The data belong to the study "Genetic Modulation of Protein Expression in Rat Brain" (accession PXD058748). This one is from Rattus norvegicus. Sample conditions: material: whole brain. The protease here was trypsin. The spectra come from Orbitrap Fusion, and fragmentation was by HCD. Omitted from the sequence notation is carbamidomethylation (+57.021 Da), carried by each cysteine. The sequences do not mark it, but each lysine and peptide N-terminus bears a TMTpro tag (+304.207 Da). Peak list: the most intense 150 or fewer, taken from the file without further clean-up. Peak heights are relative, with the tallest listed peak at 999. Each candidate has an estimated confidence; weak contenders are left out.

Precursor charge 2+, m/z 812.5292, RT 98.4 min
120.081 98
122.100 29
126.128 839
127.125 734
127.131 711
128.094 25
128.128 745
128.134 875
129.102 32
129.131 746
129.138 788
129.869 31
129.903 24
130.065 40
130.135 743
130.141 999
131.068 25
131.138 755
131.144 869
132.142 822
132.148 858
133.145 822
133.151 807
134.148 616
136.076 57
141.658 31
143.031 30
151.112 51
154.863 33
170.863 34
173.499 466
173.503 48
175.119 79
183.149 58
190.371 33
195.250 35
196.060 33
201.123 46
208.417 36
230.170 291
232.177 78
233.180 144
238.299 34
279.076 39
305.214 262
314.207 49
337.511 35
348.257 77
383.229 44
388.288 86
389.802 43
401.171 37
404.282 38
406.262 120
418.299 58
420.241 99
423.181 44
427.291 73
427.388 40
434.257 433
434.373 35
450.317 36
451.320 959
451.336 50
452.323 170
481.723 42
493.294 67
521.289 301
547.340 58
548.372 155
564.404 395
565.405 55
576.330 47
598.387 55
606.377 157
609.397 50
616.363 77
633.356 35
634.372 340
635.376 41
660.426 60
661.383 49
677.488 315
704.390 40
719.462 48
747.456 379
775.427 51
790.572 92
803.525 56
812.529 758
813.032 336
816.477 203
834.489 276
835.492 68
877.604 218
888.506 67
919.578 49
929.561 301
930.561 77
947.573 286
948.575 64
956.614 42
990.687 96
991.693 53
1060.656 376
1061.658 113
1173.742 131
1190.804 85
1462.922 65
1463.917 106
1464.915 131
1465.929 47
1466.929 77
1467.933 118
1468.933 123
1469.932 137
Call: ESILSLLIK [almost certain, 99%]
Calculated monoisotopic mass: 1623.0468 Da | Error: -1.8 ppm | Matched intensity: 83%
Labelled peaks:
- 451.32: y1 +K
- 564.40: y2 +I
- 677.49: y3 +L
- 790.57: y4 +L
- 877.60: y5 +S
- 990.69: y6 +L
- 1190.80: y8 +SI
- 434.26: b1 +E
- 521.29: b2 +S
- 634.37: b3 +I
- 747.46: b4 +L
- 834.49: b5 +S
- 947.57: b6 +L
- 1060.66: b7 +L
- 1173.74: b8 +I
- 616.36: b3-H2O
- 816.48: b5-H2O
- 929.56: b6-H2O
- 406.26: a1
- 493.29: a2
- 606.38: a3
- 719.46: a4
- 919.58: a6
- 803.53: prec-H2O(2+)
- 812.53: prec(2+)
- 201.12: internal-SI
- 314.21: internal-SIL
- 427.29: internal-ILSL
- 305.21: cleaved tag
- 126.13: reporter
- 127.13: reporter
- 127.13: reporter
- 128.13: reporter
- 128.13: reporter
- 129.13: reporter
- 129.14: reporter
- 130.14: reporter
- 130.14: reporter
- 131.14: reporter
- 131.14: reporter
- 132.14: reporter
- 132.15: reporter
- 133.15: reporter
- 133.15: reporter
- 134.15: reporter
- 452.32: y1 iso1
- 565.41: y2 iso1
- 635.38: b3 iso1
- 813.03: prec(2+) iso1
- 835.49: b5 iso1
- 930.56: b6-H2O iso1
- 948.58: b6 iso1
- 991.69: y6 iso1
- 1061.66: b7 iso1